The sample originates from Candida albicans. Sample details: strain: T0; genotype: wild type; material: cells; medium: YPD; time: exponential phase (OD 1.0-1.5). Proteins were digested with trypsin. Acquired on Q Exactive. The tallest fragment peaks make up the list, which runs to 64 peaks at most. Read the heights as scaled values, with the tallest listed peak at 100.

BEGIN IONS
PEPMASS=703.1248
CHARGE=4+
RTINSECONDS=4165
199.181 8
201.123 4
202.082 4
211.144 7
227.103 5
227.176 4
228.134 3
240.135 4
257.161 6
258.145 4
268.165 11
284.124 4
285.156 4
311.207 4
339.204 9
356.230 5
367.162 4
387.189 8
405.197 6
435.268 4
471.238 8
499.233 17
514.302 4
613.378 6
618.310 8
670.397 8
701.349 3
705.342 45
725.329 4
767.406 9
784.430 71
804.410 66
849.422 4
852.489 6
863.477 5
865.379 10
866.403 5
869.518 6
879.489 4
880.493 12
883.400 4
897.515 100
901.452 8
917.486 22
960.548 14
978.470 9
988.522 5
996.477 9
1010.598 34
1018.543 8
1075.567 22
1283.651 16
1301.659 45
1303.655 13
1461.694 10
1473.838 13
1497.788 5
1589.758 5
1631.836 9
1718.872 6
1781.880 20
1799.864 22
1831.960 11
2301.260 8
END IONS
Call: KASLNVGNILPLGAC(cam)PEGTIVSNVEEK [high, 99%]
Theoretical neutral mass: 2808.4691 Da
Precursor mass error: +0.3 ppm
Matched intensity: 76%
Backbone bonds with an ion: 15 of 26
Labelled peaks: 199.181: int. IL-CO; 201.123: int. SL; 202.082: int. SN; 211.144: int. LP; 227.103: int. PE; 227.176: int. IL; 228.134: int. LN; 258.145: y2-H2O; 268.165: int. PLG; 284.124: int. PEG; 285.156: int. GNI; 339.204: int. PLGA; 387.189: y3-H2O; 405.197: y3; 499.233: int. PLGAC(cam); 514.302: b5; 618.310: y5; 670.397: b7; 705.342: y6; 767.406: b8-NH3; 784.430: b8; 804.410: y7; 869.518: a9; 880.493: b9-NH3; 897.515: b9; 917.486: y8; 1010.598: b10; 1018.543: y9; 1075.567: y10; 1283.651: y12-H2O; 1301.659: y12; 1461.694: y13; 1589.758: y15; 1781.880: y17-H2O; 1799.864: y17